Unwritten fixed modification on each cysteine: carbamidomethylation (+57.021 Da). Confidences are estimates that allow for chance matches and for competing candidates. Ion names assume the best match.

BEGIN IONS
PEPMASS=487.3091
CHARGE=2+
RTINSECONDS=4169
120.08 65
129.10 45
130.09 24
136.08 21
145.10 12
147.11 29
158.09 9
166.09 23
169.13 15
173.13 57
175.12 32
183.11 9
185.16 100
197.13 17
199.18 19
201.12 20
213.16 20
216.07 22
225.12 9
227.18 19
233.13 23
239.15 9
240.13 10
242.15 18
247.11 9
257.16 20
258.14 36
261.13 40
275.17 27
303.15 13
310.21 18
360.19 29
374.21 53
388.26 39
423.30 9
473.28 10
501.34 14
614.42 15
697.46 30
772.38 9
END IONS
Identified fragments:
  147.11 y1
  275.17 y2
  388.26 y3
  501.34 y4
  614.42 y5
  213.16 b2
  360.19 b3
  473.28 b4
  129.10 y1-H2O
  130.09 y1-NH3
  257.16 y2-H2O
  258.14 y2-NH3
  697.46 y6-CH4SO
  185.16 a2
  374.21 internal M[Oxidation]LL
Candidates, best first:
1. LVM[Oxidation]LLLQK - 99%
Modifications: oxidation on M3 | Elemental formula: C45H84N10O11S | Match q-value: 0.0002 | Protein's organism: Proteus mirabilis | Measured neutral mass: 972.604 Da

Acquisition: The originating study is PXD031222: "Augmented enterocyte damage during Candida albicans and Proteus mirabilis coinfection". Organisms in this study: Candida albicans and Proteus mirabilis HI4320. Conditions of this sample: strain: HI4320; medium: KBM cell culture medium; treatment: none (unconditioned medium); time: 5 h. Digestion of the proteins employed trypsin. MS/MS acquired on Q Exactive HF.